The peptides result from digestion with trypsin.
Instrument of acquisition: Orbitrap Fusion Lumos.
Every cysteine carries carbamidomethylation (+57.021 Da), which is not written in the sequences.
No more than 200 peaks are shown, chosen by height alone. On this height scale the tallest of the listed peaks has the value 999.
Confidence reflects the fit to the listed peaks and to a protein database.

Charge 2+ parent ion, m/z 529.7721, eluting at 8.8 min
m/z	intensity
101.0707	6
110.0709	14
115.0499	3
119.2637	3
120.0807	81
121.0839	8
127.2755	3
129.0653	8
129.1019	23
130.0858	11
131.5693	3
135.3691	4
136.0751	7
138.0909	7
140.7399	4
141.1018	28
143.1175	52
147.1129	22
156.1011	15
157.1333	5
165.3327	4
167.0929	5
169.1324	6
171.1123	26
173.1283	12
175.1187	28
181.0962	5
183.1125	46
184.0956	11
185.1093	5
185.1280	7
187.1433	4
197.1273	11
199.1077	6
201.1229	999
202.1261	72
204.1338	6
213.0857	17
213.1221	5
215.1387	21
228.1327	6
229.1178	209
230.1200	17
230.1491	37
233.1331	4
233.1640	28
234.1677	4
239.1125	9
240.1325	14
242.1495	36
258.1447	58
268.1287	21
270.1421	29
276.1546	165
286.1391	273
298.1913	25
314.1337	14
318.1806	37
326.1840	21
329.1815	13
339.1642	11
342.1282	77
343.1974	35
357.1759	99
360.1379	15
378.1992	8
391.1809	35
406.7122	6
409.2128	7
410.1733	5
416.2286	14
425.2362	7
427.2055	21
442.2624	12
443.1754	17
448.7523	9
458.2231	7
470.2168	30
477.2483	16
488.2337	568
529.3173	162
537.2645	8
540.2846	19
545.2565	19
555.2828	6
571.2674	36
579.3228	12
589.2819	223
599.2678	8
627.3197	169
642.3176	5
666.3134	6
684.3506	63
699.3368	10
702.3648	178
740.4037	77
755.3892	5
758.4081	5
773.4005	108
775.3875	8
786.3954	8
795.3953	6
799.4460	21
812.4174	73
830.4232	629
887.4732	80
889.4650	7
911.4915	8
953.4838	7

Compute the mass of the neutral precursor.
(m/z − 1.00728) × 2 = 1057.530 Da.

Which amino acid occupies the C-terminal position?
K (lysine).

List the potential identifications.
DLGALTPDEK (prob. 0.99)

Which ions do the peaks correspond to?
y1 at 147.11, y2 at 276.15, y3 at 391.18, y4 at 488.23, y5 at 589.28, y6 at 702.36, y7 at 773.40, y8 at 830.42, b2 at 229.12, b3 at 286.14, b4 at 357.18, y1-H2O at 129.10, y1-NH3 at 130.09, y5-H2O at 571.27, y6-H2O at 684.35, y7-H2O at 755.39, y7-H2O++ at 378.20, y8-H2O at 812.42, y8-H2O++ at 406.71, b3-H2O at 268.13, b4-H2O at 339.16, a2 at 201.12, a3 at 258.14, a4 at 329.18, internal GA-CO at 101.07, internal GA at 129.07, internal LG-CO at 143.12, internal AL-CO at 157.13, internal LG at 171.11, internal TP-H2O at 181.10, internal AL at 185.13, internal LT-CO at 187.14, internal LT-H2O at 197.13, internal TP at 199.11, internal PD at 213.09, internal LT at 215.14, internal LGA at 242.15, internal TPD at 314.13, internal PDE at 342.13, internal GALT at 343.20, internal TPDE at 443.18, a2 13C at 202.13, b2 13C at 230.12